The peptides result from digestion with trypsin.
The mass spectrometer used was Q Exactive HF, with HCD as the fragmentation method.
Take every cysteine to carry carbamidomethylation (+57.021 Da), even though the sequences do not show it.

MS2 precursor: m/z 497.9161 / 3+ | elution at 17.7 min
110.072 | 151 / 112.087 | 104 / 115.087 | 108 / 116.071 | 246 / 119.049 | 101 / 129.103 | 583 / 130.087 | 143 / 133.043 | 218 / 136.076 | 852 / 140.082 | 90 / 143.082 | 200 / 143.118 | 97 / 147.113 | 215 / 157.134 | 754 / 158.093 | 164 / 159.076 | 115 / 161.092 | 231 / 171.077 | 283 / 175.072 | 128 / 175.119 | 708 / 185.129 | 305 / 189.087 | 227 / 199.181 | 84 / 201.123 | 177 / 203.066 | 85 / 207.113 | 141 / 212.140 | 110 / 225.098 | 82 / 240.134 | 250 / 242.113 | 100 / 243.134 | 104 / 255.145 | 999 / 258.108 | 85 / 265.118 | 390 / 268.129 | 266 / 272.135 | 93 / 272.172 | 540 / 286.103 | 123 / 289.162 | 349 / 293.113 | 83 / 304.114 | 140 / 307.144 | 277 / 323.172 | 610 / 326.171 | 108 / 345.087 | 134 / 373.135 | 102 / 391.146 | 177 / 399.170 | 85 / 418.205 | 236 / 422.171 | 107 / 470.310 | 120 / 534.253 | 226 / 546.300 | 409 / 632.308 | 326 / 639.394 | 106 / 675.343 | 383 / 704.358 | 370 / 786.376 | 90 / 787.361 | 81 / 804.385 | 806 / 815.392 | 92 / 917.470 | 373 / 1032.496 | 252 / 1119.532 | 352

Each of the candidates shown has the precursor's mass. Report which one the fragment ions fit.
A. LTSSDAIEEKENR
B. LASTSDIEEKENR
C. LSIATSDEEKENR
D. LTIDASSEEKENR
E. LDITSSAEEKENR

Answer: B
Looking at matched b and y ions, we get 7 for A, 10 for B, 7 for C, 6 for D and 7 for E.

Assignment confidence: secure
Ion assignments:
  175.119 y1
  289.162 y2
  418.205 y3
  546.300 y4
  675.343 y5
  804.385 y6
  917.470 y7
  1032.496 y8
  1119.532 y9
  185.129 b2
  158.093 y1-NH3
  272.135 y2-NH3
  786.376 y6-H2O
  787.361 y6-NH3
  157.134 a2
  286.103 internal TSD-H2O
  304.114 internal TSD
  391.146 internal STSD
  112.087 imm(R-NH3)